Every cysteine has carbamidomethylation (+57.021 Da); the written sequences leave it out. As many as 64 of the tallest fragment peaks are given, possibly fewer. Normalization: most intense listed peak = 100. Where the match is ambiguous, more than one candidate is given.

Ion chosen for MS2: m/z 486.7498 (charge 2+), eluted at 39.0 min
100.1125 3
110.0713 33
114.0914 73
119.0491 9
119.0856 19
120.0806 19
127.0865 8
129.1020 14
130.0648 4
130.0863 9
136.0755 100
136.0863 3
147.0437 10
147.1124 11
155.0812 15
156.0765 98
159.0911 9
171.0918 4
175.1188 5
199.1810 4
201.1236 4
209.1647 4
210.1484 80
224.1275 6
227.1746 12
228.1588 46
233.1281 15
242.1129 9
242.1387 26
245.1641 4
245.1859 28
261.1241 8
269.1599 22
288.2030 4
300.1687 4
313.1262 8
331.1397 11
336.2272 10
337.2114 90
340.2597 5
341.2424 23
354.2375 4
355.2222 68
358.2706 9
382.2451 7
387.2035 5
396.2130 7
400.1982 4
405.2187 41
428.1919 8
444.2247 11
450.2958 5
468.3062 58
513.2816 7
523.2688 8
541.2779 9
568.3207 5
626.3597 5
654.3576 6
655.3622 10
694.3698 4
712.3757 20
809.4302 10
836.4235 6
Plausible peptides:
1. YPGSWLLH: high
PTMs: none | Formula: C48H65N11O11 | Calculated mass: 971.4865 Da | Error: -1.5 ppm | Matched intensity: 38% | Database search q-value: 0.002 | Source protein: ferroxidase (cp, A0A1S3KL83) | Residues: 1088-1095 | Organism: Salmo salar | Specificity: one end was not made by the enzyme | Order not shown by the fragments: none
Peak annotations: 136.0755 [immonium Y]; 156.0765 [y_1]; 405.2187 [y_7++]; 110.0713 [immonium H]; 269.1599 [y_2]; 712.3757 [y_6]; 233.1281 [a_2]; 444.2247 [GSWL internal]; 331.1397 [GSW internal]; 809.4302 [y_7]; 655.3622 [y_5]; 159.0911 [immonium W]; 541.2779 [PGSWL internal]; 242.1129 [PGS internal]; 428.1919 [PGSW internal]; 261.1241 [b_2]; 382.2451 [y_3]; 396.2130 [y_7-H2O++]; 654.3576 [PGSWLL internal]; 568.3207 [y_4]; 387.2035 [SWL internal]; 694.3698 [y_6-H2O]

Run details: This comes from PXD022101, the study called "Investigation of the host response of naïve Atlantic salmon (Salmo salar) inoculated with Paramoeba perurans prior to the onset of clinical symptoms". The biological source of the sample is Salmo salar. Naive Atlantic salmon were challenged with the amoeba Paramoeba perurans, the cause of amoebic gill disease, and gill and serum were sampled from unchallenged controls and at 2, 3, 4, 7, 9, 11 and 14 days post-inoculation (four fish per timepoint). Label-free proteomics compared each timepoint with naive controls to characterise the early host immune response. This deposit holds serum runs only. Experimental condition: material: blood serum. The digesting enzyme was trypsin. Instrument: Q Exactive (fragmentation by HCD).